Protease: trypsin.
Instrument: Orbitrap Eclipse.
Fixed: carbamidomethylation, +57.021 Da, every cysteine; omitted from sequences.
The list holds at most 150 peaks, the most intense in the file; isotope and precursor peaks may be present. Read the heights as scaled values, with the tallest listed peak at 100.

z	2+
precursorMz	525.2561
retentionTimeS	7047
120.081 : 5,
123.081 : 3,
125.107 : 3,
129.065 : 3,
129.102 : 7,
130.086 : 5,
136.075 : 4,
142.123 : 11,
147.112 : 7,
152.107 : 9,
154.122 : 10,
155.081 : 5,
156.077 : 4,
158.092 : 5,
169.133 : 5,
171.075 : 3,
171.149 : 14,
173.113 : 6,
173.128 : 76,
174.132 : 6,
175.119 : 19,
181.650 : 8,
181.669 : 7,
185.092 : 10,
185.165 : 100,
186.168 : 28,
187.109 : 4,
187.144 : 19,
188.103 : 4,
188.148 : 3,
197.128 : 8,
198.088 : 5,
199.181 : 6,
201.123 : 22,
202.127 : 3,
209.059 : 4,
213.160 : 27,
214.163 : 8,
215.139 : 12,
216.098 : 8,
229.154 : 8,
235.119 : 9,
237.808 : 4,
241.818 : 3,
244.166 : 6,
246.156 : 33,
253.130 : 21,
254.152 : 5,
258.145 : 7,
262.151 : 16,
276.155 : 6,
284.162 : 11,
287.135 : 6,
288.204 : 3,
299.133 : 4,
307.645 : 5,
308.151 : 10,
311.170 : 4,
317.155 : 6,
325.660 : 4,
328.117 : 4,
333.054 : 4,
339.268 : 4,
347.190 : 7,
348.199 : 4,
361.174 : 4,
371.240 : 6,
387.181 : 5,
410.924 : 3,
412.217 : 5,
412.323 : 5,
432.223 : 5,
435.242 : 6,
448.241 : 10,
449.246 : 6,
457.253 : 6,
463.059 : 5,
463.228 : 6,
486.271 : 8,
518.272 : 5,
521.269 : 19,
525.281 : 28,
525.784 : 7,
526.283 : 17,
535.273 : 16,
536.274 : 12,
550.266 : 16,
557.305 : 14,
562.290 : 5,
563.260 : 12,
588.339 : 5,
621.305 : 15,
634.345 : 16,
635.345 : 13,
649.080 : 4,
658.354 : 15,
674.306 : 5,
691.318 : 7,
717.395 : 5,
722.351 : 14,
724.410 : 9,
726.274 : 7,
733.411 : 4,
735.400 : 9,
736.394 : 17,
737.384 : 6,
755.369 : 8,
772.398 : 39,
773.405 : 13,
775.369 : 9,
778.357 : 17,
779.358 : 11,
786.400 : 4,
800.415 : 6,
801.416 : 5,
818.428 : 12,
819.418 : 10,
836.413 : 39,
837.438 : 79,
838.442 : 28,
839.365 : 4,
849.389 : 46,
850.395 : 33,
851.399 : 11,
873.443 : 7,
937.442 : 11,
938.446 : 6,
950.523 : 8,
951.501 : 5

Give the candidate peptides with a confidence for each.
1. TVASQMADAR (high)

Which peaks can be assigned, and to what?
mz,ion
173.13,a2
849.39,y8
246.16,y2
850.40,y8 iso1
201.12,b2
175.12,y1
778.36,y7
563.26,y5
779.36,y7 iso1
851.40,y8 iso2
691.32,y6
258.15,VAS internal
244.17,a3
174.13,a2 iso1
287.14,ASQ internal
158.09,y1-NH3
254.15,b3-H2O
432.22,y4
202.13,b2 iso1
Further peaks fit a co-eluting peptide: VITTVSTAEK (2+), giving y1 147.11, b2 213.16, y2 276.16, y3 347.19, y4 448.24, y5 535.27, y6 634.35